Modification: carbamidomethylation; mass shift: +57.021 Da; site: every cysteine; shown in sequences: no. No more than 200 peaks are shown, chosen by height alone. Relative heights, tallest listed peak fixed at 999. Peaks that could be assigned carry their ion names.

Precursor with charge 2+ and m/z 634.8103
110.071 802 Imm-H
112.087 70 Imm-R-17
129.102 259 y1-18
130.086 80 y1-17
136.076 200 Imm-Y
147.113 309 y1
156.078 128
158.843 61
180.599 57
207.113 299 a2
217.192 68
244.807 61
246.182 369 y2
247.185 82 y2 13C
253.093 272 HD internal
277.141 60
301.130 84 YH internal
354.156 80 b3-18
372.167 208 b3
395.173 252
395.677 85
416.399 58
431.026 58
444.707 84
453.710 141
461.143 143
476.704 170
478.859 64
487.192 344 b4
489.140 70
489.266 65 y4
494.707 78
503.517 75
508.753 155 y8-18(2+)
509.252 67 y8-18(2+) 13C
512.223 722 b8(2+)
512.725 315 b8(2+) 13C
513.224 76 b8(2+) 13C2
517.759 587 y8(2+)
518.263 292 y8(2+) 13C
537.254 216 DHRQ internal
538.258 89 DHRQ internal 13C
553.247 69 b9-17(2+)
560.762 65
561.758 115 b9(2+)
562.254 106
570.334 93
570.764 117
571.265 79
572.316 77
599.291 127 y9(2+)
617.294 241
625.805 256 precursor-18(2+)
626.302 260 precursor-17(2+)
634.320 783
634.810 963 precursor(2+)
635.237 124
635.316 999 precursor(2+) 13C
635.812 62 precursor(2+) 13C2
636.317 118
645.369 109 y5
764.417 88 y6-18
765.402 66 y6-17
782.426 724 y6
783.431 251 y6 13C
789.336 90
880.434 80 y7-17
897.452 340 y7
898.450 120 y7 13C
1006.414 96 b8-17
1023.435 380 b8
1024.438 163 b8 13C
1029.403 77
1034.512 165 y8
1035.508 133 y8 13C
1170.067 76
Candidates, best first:
#1 AYHDHRQDVK (99%)
PTMs: none
Molecular formula: C54H81N19O17
Monoisotopic mass: 1267.6058 Da
Precursor mass error: +0.2 ppm
Explained intensity: 76%
Backbone bonds with an ion: 8 of 9
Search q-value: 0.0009
Precursor neutral mass: 1267.606 Da
Residues whose order the peaks leave open: Q7-D8

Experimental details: Proteolysis was carried out with trypsin. Mass spectrometer Orbitrap Exploris 480, fragmentation HCD.